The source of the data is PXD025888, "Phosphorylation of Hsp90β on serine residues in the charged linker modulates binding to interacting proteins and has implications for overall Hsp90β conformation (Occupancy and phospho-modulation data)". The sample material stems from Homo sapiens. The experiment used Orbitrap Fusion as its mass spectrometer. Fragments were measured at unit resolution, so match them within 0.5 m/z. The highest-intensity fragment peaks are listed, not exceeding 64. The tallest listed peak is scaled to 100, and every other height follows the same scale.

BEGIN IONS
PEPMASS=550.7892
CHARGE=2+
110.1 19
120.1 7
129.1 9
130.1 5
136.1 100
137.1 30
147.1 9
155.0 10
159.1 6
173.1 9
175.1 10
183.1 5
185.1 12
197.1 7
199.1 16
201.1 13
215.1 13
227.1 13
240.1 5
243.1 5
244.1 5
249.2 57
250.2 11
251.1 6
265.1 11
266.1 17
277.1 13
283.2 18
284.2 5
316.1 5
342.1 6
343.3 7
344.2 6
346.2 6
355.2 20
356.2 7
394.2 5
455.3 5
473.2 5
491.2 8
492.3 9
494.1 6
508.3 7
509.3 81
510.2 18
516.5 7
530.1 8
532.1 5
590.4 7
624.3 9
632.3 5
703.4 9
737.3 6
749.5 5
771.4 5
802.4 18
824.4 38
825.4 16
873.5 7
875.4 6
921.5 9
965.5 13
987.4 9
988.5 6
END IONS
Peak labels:
- 136.1: imm. Y
- 155.0: y1
- 249.2: a2
- 265.1: y2-H2O
- 266.1: y2-NH3
- 277.1: b2
- 283.2: y2
- 346.2: b3-H2O
- 394.2: y3-H2O
- 491.2: y4-H2O
- 492.3: y4-NH3
- 509.3: y4
- 510.2: y4 13C
- 624.3: y5
- 737.3: y6
- 824.4: y7
- 825.4: y7 13C
- 987.4: y8
- 988.5: y8 13C
Peptide matches:
1) LYSLDPEQK[+8.0142]	99%
Modifications: a heavy SILAC label on K9 | Chemical formula: C43[13C]6H77N9[15N]2O17 | Theoretical neutral mass: 1099.5641 Da | Bond coverage: 7 of 8 | Observed mass: 1099.564 Da